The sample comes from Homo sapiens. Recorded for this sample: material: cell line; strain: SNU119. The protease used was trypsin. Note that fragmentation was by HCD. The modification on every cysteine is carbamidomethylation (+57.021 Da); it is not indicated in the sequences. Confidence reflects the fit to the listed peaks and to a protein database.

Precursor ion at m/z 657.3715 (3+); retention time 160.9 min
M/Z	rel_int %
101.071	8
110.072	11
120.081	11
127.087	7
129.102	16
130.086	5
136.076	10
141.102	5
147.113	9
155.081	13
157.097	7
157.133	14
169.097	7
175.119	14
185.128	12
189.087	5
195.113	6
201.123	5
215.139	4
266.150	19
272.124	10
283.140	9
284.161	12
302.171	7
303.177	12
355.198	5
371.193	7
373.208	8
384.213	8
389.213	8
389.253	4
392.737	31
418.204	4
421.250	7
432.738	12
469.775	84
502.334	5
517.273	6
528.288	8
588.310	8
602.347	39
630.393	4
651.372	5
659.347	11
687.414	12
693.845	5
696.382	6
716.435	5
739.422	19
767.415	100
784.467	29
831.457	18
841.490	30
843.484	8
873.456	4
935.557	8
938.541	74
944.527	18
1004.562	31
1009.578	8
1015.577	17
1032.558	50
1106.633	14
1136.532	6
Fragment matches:
b7 767.415
y9++ 469.775
y9 938.541
b10 1032.558
y12++ 602.347
y7++ 392.737
a10 1004.562
y8 841.490
y7 784.467
a7 739.422
internal APP 266.150
a1 129.102
y11 1106.633
y1 175.119
internal PG 155.081
y6 687.414
b8++ 432.738
internal PGQ 283.140
y17++ 843.484
y10 1009.578
b4 528.288
b7++ 384.213
immonium Q 101.071
internal PA 169.097
b1 157.097
internal PG-CO 127.087
y8++ 421.250
internal PP 195.113
b6 696.382
internal PPAPGP 517.273
y4 502.334
internal PA-CO 141.102
p-H2O+++ 651.372
y5 630.393
internal LT 215.139
y3 389.253
Rank 1: (carb)-LQSRPAAPPAPGPGQLTLR (0.99)
PTMs: carbamylation on the N-terminus; Formula: C86H144N28O25; Monoisotopic mass: 1969.0857 Da; Error: +3.5 ppm; Matched intensity: 74%; Bond coverage: 15 of 18; Taxon: Homo sapiens; Measured neutral mass: 1969.093 Da; Order not fixed by the main ion series: S3-R4, P5-A6, T17-L18